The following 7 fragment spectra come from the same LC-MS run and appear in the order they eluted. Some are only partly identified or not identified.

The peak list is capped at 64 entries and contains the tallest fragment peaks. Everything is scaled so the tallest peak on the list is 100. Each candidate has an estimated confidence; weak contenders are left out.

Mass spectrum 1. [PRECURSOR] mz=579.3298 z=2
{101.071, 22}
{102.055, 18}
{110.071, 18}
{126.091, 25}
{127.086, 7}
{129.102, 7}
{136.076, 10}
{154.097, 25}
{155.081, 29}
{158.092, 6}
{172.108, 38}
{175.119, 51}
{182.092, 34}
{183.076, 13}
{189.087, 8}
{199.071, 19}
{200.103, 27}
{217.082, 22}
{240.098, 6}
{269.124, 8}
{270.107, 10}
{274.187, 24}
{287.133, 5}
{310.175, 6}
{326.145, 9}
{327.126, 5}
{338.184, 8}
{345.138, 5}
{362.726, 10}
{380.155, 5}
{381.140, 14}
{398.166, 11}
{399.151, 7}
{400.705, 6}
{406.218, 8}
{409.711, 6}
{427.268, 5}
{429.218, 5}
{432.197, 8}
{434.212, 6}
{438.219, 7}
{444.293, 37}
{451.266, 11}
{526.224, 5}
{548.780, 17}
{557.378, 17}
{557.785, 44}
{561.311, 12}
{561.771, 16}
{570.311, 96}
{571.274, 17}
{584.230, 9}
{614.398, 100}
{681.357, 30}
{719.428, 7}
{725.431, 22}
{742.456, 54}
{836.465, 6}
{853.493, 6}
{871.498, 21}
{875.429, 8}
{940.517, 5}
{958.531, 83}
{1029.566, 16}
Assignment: TSHITVVVSSK
Confidence: weak, 55%
Alternatives: other [weak, 45%]
Fragment annotation: 110.071 (imm(H)) | 129.102 (y1-H2O) | 189.087 (b2) | 326.145 (b3) | 719.428 (y7)

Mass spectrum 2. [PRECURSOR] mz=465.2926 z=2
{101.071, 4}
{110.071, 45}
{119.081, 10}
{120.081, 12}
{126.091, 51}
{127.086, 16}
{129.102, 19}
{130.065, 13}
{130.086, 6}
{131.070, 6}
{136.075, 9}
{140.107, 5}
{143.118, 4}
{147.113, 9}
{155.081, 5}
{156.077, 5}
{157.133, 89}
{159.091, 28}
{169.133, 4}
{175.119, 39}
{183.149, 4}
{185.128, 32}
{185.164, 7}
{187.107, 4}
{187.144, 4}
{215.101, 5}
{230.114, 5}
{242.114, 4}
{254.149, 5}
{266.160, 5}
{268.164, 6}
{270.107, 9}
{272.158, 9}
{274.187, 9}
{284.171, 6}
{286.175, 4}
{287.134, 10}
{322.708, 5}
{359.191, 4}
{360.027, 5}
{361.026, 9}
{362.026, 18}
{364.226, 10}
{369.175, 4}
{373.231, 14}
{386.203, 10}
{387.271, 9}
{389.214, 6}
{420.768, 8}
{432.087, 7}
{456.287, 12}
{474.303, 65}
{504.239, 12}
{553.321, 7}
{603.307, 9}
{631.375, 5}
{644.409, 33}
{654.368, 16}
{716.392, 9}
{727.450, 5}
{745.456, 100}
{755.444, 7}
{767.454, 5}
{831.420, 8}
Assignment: ALTK(+42.01)SLVR
Confidence: very strong, 99%
Alternatives: none close
Fragment annotation: 126.091 (imm(K(ac)-NH3)) | 143.118 (imm(K(ac))) | 157.133 (a2) | 175.119 (y1) | 185.128 (b2) | 268.164 (b3-H2O) | 272.158 (b5++) | 274.187 (y2) | 286.175 (b3) | 322.708 (y5++) | 359.191 (internal-TK(+42.01)S) | 364.226 (y6-H2O++) | 373.231 (y6++) | 387.271 (y3) | 420.768 (y7-H2O++) | 474.303 (y4) | 644.409 (y5) | 727.450 (y6-H2O) | 745.456 (y6)

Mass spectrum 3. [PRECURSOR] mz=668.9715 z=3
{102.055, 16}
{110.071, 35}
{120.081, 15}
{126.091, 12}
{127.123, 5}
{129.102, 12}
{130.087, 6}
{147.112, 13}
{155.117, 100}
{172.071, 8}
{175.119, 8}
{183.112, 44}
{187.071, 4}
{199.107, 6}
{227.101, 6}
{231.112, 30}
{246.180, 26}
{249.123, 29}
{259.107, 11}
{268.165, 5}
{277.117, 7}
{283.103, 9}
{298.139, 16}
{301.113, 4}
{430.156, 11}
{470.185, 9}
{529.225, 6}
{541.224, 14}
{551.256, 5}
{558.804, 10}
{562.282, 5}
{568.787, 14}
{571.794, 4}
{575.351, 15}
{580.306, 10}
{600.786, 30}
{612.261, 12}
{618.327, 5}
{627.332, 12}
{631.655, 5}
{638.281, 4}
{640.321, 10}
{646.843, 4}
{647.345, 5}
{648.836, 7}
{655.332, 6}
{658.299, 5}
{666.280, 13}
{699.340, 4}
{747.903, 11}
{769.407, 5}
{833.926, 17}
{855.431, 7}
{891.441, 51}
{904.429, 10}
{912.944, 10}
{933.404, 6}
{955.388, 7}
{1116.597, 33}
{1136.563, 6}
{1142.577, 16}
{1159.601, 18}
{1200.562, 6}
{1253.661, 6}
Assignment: EFEGNLDPK(+42.01)SM(+15.99)HGSGDVK
Confidence: strong, 90%
Alternatives: none close
Fragment annotation: 102.055 (a1) | 110.071 (imm(H)) | 120.081 (imm(F)) | 126.091 (imm(K(ac)-NH3)) | 129.102 (y1-H2O) | 130.087 (y1-NH3) | 147.112 (y1) | 246.180 (y2) | 249.123 (a2) | 259.107 (b2-H2O) | 277.117 (b2) | 283.103 (internal-EGN-H2O) | 301.113 (internal-EGN) | 562.282 (y6) | 568.787 (y11-CH4SO++) | 600.786 (y11++) | 658.299 (y12++) | 699.340 (y7) | 933.404 (y9) | 1136.563 (y11-CH4SO) | 1200.562 (y11)

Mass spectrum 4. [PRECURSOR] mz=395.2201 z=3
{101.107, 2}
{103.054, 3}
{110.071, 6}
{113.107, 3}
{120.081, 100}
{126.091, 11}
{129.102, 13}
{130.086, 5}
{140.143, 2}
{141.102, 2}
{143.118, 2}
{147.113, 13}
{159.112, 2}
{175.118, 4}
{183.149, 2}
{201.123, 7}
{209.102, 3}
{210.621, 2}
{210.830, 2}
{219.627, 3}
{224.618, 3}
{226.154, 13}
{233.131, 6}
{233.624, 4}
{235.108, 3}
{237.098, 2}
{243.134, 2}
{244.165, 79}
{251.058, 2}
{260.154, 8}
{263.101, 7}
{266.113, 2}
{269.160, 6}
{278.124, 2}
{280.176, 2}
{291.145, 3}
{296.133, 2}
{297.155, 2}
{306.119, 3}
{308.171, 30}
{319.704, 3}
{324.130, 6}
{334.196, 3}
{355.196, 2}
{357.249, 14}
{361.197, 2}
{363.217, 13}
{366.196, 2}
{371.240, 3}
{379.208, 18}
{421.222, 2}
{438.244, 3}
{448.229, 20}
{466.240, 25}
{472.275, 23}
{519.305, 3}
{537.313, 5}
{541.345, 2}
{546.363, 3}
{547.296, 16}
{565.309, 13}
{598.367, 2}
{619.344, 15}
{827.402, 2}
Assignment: K(+42.01)HASVFDLPK
Confidence: very strong, 99%
Alternatives: none close
Fragment annotation: 101.107 (imm(K)) | 110.071 (imm(H)) | 120.081 (imm(F)) | 126.091 (imm(K(ac)-NH3)) | 129.102 (y1-H2O) | 130.086 (y1-NH3) | 143.118 (a1) | 147.113 (y1) | 209.102 (internal-HA) | 224.618 (b4-H2O++) | 226.154 (y2-H2O) | 233.624 (b4++) | 235.108 (internal-FD-CO) | 244.165 (y2) | 263.101 (internal-FD) | 278.124 (internal-HAS-H2O) | 280.176 (a2) | 291.145 (b2-NH3) | 296.133 (internal-HAS) | 308.171 (b2) | 357.249 (y3) | 361.197 (b3-H2O) | 379.208 (b3) | 438.244 (a4) | 448.229 (b4-H2O) | 466.240 (b4) | 472.275 (y4) | 537.313 (a5) | 547.296 (b5-H2O) | 565.309 (b5) | 619.344 (y5) | 827.402 (b7)

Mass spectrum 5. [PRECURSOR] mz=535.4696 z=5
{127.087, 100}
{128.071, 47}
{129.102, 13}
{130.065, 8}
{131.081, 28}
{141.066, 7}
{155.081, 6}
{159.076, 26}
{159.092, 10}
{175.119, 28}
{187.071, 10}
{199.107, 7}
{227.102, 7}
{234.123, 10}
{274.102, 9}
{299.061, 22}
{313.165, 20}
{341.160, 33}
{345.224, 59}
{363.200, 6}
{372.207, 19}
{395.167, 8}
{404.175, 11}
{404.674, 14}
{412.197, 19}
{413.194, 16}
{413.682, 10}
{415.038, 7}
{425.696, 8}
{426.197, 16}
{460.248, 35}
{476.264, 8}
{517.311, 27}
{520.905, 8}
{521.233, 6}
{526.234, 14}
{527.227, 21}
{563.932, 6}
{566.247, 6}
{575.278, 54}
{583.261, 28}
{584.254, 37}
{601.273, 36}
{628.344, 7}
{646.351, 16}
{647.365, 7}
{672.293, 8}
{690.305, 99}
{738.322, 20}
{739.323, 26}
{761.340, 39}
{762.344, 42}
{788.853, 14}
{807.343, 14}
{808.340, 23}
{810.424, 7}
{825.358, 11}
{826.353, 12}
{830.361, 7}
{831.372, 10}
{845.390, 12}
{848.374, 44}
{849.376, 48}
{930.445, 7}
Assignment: NFHTHK(+42.01)GSFPHDELIGAPEGSVVR
Confidence: strong, 90%
Alternatives: none close
Fragment annotation: 175.119 (y1) | 234.123 (a2) | 363.200 (y7-H2O++) | 372.207 (y7++) | 517.311 (y5) | 526.234 (b13+++) | 563.932 (b14+++) | 628.344 (y6-H2O) | 646.351 (y6) | 788.853 (b13++) | 845.390 (b14++) | 930.445 (b16++)

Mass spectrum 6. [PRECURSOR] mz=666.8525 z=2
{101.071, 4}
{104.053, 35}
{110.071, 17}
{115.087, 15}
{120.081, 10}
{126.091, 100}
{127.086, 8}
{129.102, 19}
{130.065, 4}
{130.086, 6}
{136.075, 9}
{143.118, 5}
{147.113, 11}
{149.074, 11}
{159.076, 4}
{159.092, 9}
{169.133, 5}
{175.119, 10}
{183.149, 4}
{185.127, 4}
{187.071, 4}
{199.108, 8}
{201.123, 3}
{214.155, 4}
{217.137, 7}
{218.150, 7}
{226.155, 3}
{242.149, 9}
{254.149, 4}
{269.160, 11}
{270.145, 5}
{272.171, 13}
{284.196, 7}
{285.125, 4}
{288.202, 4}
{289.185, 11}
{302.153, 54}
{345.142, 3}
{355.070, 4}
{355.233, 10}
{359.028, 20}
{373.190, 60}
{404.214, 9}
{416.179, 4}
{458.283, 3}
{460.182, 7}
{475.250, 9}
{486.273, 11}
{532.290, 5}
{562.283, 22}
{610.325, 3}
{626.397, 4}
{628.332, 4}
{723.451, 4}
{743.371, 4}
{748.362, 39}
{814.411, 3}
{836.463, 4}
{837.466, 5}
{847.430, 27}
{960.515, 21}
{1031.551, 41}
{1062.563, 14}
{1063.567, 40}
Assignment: MK(+42.01)ALVWSADAAK
Confidence: very strong, 99%
Alternatives: none close
Fragment annotation: 104.053 (imm(M)) | 126.091 (imm(K(ac)-NH3)) | 129.102 (y1-H2O) | 130.086 (y1-NH3) | 143.118 (imm(K(ac))) | 147.113 (y1) | 159.076 (internal-SA) | 159.092 (imm(W)) | 185.127 (internal-AL) | 187.071 (internal-AD) | 201.123 (y2-NH3) | 214.155 (internal-K(+42.01)A-CO) | 218.150 (y2) | 242.149 (internal-K(+42.01)A) | 284.196 (internal-ALV) | 285.125 (b2-NH3) | 289.185 (y3) | 302.153 (b2) | 345.142 (internal-SADA) | 355.233 (internal-K(+42.01)AL) | 373.190 (b3) | 404.214 (y4) | 460.182 (internal-WSAD) | 475.250 (y5) | 486.273 (b4) | 562.283 (y6) | 748.362 (y7) | 847.430 (y8) | 960.515 (y9) | 1031.551 (y10)

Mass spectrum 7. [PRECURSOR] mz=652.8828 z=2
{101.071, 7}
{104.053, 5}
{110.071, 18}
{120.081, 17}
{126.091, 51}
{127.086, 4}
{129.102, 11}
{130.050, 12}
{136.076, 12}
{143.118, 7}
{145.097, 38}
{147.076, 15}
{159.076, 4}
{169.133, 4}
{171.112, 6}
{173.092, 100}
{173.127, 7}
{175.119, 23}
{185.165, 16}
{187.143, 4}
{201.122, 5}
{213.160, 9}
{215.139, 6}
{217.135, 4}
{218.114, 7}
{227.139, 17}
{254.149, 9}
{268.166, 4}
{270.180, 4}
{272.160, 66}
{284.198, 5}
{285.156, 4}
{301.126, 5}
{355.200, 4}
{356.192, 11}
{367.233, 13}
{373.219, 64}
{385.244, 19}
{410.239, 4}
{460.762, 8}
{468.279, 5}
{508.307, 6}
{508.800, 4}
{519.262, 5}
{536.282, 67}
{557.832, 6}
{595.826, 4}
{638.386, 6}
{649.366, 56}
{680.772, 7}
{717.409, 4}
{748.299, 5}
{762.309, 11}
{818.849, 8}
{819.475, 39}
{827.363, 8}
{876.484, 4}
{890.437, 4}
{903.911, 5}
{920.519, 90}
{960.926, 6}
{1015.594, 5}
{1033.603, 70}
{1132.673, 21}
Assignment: TAVLTK(+42.01)LYPTR
Confidence: very strong, 99%
Alternatives: none close
Fragment annotation: 126.091 (imm(K(ac)-NH3)) | 136.076 (imm(Y)) | 143.118 (imm(K(ac))) | 145.097 (a2) | 171.112 (internal-AV) | 173.092 (b2) | 175.119 (y1) | 185.165 (internal-VL-CO) | 187.143 (internal-LT-CO) | 213.160 (internal-VL) | 215.139 (internal-LT) | 254.149 (b3-H2O) | 272.160 (b3) | 284.198 (internal-K(+42.01)L) | 356.192 (y3-NH3) | 367.233 (b4-H2O) | 373.219 (y3) | 385.244 (b4) | 410.239 (y6++) | 460.762 (y7++) | 468.279 (b5-H2O) | 536.282 (y4) | 557.832 (y9-H2O++) | 638.386 (b6-H2O) | 649.366 (y5) | 819.475 (y6) | 920.519 (y7) | 1015.594 (y8-H2O) | 1033.603 (y8) | 1132.673 (y9)

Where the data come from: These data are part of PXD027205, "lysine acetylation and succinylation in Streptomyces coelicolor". Material from Streptomyces coelicolor was analysed. Sample conditions: strain: M145; material: mycelium cells; medium: TSB with 50 mM glucose; time: log phase, 2 days. The protease used was trypsin. Recorded with HCD fragmentation (instrument: Q Exactive HF-X).